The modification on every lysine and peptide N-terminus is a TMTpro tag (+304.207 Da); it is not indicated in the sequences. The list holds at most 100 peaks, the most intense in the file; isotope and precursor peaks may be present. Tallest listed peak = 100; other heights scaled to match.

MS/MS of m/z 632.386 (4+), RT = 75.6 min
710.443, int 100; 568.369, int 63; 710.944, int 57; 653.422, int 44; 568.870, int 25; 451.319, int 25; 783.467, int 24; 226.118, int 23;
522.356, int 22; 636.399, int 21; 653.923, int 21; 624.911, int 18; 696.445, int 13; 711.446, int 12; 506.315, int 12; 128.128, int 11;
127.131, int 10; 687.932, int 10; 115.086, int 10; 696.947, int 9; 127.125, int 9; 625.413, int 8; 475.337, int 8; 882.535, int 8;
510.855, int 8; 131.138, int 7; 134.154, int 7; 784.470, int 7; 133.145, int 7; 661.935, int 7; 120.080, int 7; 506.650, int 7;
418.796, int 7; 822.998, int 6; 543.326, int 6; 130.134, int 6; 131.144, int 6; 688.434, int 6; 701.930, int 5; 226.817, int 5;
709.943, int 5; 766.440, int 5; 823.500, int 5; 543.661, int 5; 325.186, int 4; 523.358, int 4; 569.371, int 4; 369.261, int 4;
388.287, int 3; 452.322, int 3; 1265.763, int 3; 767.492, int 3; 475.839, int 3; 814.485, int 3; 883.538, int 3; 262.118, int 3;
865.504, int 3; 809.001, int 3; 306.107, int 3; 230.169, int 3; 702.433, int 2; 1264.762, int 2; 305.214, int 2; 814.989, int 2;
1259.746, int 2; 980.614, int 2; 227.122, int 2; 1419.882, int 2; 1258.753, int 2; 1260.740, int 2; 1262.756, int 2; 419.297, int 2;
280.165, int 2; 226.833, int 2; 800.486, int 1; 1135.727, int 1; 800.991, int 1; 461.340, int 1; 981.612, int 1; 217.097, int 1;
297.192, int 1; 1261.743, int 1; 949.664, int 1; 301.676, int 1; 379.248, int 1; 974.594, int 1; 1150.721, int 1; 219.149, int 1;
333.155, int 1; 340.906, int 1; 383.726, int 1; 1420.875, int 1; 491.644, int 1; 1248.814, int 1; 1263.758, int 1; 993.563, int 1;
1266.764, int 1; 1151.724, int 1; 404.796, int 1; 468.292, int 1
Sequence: KVLADIGNPQVFNAK
Confidence: near certain, 99%
Calculated monoisotopic mass: 2525.5151 Da
Source protein: Lipoprotein (Bd3070, Q6MIS8)
Measured neutral mass: 2525.515 Da
Fragment ions:
- 120.080: imm F
- 127.125: reporter ion
- 127.131: reporter ion
- 128.128: reporter ion
- 130.134: reporter ion
- 131.138: reporter ion
- 131.144: reporter ion
- 133.145: reporter ion
- 134.154: reporter ion
- 226.118: int(PQ)
- 227.122: int(PQ) iso1
- 262.118: int(FN)
- 305.214: tag ion
- 325.186: int(PQV)
- 333.155: int(FNA)
- 369.261: b1²⁺
- 383.726: y4-NH3²⁺
- 418.796: b2²⁺
- 419.297: b2²⁺ iso1
- 451.319: y1
- 452.322: y1 iso1
- 475.337: b3²⁺
- 475.839: b3²⁺ iso1
- 510.855: b4²⁺
- 522.356: y2
- 523.358: y2 iso1
- 568.369: b5²⁺
- 568.870: b5²⁺ iso1
- 569.371: b5²⁺ iso2
- 624.911: b6²⁺
- 625.413: b6²⁺ iso1
- 636.399: y3
- 653.422: b7²⁺
- 653.923: b7²⁺ iso1
- 701.930: b8-NH3²⁺
- 702.433: b8-NH3²⁺ iso1
- 710.443: b8²⁺
- 710.944: b8²⁺ iso1
- 711.446: b8²⁺ iso2
- 766.440: y4-NH3
- 783.467: y4
- 784.470: y4 iso1
- 814.485: b10-NH3²⁺
- 814.989: b10-NH3²⁺ iso1
- 822.998: b10²⁺
- 823.500: b10²⁺ iso1
- 865.504: y5-NH3
- 882.535: y5
- 883.538: y5 iso1
- 949.664: b3
- 993.563: y6-NH3
- 1135.727: b5
- 1248.814: b6
- 1263.758: precursor²⁺
- 1419.882: b8
- 1420.875: b8 iso1

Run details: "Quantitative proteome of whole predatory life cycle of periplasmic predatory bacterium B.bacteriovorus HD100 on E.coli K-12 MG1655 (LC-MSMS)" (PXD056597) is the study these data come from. Taxon: Bdellovibrio bacteriovorus HD100. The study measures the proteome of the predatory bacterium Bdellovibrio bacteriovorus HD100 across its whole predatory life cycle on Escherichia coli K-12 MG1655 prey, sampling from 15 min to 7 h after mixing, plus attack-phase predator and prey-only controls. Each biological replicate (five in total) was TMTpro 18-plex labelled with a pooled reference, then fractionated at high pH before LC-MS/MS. Experimental condition: strain: HD100 and K-12 MG1655; material: cell pellet; genotype: wild type; medium: Ca/HEPES buffer. Digested with trypsin. Spectrometer: Orbitrap Fusion Lumos.